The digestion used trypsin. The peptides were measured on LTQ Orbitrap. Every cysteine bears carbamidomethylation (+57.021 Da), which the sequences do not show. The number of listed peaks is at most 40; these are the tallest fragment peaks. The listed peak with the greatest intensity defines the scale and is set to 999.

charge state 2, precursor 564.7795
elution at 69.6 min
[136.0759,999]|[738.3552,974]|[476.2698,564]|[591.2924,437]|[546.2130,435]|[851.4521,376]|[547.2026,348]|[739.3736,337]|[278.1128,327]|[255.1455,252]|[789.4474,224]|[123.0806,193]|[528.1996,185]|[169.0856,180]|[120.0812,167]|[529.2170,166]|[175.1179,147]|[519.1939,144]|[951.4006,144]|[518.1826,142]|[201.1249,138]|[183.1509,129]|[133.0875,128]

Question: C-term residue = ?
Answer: Arginine [R].

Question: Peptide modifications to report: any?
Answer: No modification to report.

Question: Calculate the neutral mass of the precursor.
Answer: Take the m/z, subtract 1.00728, multiply what remains by 2, and you get 1127.544 Da.

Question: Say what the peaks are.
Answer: 175.1179 is y1, 476.2698 is y4, 591.2924 is y5, 738.3552 is y6, 851.4521 is y7, 278.1128 is b3, 255.1455 is y2-17, 120.0812 is imm F, 136.0759 is imm Y

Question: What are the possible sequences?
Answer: GGYLFDGFPR
Match probability: 0.99